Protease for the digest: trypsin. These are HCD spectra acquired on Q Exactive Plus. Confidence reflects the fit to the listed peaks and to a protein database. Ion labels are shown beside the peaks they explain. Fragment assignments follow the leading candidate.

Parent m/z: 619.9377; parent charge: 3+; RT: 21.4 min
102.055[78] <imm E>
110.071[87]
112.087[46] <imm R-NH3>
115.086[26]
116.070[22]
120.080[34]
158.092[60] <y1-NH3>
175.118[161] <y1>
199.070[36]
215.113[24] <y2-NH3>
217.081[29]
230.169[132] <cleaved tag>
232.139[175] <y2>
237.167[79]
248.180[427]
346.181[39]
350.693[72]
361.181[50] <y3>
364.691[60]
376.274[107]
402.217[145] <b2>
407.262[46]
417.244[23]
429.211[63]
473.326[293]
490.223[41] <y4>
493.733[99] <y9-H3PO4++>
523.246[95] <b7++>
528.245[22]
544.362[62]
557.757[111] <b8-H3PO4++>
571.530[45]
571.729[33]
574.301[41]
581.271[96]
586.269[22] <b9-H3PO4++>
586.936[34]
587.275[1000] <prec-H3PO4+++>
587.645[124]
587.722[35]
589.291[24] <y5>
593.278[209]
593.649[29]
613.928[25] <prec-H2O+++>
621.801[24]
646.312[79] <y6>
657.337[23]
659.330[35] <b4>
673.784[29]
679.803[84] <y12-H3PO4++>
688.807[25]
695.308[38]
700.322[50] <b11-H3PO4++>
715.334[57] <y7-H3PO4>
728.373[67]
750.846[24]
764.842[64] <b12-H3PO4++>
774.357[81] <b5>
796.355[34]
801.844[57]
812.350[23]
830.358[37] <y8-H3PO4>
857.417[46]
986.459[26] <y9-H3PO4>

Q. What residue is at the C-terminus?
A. Arginine (R)

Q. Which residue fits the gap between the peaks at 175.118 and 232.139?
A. It works out to 57.021, which fits glycine (G) (residue mass 57.021).

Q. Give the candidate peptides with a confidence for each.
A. (+229.16)-GDWADRDS(+79.97)GVEEGR, probability 99%